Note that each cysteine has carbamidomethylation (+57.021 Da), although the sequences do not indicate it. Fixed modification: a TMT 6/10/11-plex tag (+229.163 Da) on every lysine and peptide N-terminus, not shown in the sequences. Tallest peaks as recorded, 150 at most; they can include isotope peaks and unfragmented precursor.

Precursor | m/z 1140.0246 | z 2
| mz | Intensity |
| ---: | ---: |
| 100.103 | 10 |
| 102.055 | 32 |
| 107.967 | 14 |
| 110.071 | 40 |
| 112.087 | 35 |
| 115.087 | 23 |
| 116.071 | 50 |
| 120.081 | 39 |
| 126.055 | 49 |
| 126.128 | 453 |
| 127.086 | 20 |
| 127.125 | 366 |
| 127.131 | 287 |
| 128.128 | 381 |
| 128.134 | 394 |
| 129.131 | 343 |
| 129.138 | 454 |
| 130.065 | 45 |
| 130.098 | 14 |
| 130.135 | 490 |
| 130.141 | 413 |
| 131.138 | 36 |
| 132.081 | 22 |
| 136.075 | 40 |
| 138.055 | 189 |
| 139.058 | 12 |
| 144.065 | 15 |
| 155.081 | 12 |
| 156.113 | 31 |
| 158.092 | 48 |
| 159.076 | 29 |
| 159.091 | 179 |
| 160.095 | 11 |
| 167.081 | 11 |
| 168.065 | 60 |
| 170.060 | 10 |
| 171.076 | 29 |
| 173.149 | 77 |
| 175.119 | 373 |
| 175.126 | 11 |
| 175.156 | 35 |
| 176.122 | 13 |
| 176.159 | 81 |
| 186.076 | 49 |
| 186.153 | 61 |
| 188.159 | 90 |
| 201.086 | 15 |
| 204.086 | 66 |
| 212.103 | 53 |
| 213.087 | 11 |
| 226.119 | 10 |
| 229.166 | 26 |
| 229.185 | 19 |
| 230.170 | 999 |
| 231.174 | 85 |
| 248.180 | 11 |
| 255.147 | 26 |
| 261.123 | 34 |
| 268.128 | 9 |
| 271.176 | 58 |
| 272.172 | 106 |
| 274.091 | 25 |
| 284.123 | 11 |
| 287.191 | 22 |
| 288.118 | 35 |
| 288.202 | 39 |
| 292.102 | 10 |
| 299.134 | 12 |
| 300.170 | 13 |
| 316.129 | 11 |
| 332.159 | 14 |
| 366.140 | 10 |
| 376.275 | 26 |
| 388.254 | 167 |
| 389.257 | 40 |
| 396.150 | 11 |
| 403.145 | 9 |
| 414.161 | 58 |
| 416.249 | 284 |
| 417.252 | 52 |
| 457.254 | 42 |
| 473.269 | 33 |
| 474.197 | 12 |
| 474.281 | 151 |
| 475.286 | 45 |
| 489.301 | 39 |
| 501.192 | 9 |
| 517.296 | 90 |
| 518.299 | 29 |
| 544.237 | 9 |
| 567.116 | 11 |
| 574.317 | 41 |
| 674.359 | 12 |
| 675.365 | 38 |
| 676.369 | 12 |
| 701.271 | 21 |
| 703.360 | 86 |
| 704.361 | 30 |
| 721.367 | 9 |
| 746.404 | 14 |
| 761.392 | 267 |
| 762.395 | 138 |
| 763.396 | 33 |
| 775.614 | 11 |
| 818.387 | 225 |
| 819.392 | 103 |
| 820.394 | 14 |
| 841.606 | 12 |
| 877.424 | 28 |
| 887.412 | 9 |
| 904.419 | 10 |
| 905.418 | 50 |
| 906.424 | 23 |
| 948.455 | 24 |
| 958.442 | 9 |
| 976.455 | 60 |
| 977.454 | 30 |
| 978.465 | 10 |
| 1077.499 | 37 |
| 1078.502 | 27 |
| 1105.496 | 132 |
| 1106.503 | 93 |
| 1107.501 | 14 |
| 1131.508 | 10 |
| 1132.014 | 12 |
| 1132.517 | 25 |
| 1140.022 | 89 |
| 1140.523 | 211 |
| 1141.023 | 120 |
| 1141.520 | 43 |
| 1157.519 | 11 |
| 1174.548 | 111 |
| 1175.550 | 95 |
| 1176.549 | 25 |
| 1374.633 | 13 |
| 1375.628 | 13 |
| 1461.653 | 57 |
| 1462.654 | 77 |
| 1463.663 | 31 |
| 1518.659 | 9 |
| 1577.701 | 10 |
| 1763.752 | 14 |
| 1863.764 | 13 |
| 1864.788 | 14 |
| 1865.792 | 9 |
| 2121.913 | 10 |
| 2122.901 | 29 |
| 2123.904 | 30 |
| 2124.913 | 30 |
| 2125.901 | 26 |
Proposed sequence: WTGEDSAEPNSDSAEWIR (99%)
Modified residues: only the fixed ones
Chemical formula: C95[13C]4H144N25[15N]O36
Calculated monoisotopic mass: 2278.0341 Da
Precursor mass error: +0.2 ppm
Matched intensity: 83%
Cleavages seen: 14 of 17
From protein: Extracellular superoxide dismutase [Cu-Zn] (SOD3, P08294)
Location: 19-36
Species: Homo sapiens
Neutral mass: 2278.035 Da
Residues the ladder does not order: N10-D12, A14-E15
Peaks accounted for: 230.17 [whole tag], 130.14 [tag reporter], 129.14 [tag reporter], 126.13 [tag reporter], 130.14 [tag reporter], 128.13 [tag reporter], 128.13 [tag reporter], 175.12 [y_1], 127.13 [tag reporter], 129.13 [tag reporter], 127.13 [tag reporter], 416.25 [b_1], 761.39 [y_6], 818.39 [b_5], 1140.52 [precursor++ isotope], 159.09 [W immonium], 388.25 [a_1], 474.28 [y_3], 762.40 [y_6 isotope], 1105.50 [b_8], 1141.02 [precursor++ 2nd isotope], 1174.55 [y_10], 819.39 [b_5 isotope], 1175.55 [y_10 isotope], 1106.50 [b_8 isotope], 517.30 [b_2], 1140.02 [precursor++], 703.36 [b_4], 231.17 [whole tag isotope], 1462.65 [y_13 isotope], 976.46 [b_7], 414.16 [internal-PNSD], 271.18 [y_2-NH3], 1461.65 [y_13], 212.10 [internal-PN], 417.25 [b_1 isotope], 905.42 [b_6], 158.09 [y_1-NH3], 475.29 [y_3 isotope], 1141.52 [precursor++ 3rd isotope], 457.25 [y_3-NH3], 574.32 [b_3], 389.26 [a_1 isotope], 489.30 [a_2], 288.20 [y_2], 675.37 [a_4], 1077.50 [y_9], 131.14 [tag reporter], 288.12 [internal-TGE], 112.09 [R-NH3 immonium], 763.40 [y_6 2nd isotope], 102.06 [E immonium], 1463.66 [y_13 2nd isotope], 704.36 [b_4 isotope], 977.45 [b_7 isotope], 518.30 [b_2 isotope], 159.08 [internal-TG], 877.42 [a_6], 1078.50 [y_9 isotope], 1132.52 [precursor-NH3++ 2nd isotope], 1176.55 [y_10 2nd isotope], 948.46 [a_7], 906.42 [b_6 isotope], 201.09 [internal-AE], 820.39 [b_5 2nd isotope], 1107.50 [b_8 2nd isotope], 1374.63 [y_12], 176.12 [y_1 isotope], 1375.63 [y_12 isotope], 300.17 [internal-WI], 474.20 [internal-SAEW], 676.37 [a_4 isotope], 674.36 [y_5], 1132.01 [precursor-NH3++ isotope], 299.13 [internal-PNS], 1157.52 [y_10-NH3], 316.13 [internal-EW], 160.10 [W immonium isotope], 978.47 [b_7 2nd isotope], 1131.51 [precursor-NH3++], 403.15 [internal-TGED], 1518.66 [b_12], 501.19 [internal-PNSDS], 958.44 [b_7-H2O], 887.41 [b_6-H2O]

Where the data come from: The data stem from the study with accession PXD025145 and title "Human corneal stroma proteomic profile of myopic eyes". The material is from Homo sapiens. The sample: run type: fraction series; material: corneal stroma tissue (surgical lenticule); clinical group: myopia; tmt channels: low myopia (3 pools) and high myopia (3 pools); fraction: fraction 2. Protein cleavage by trypsin. The instrument in this experiment was Q Exactive; ions were fragmented by HCD.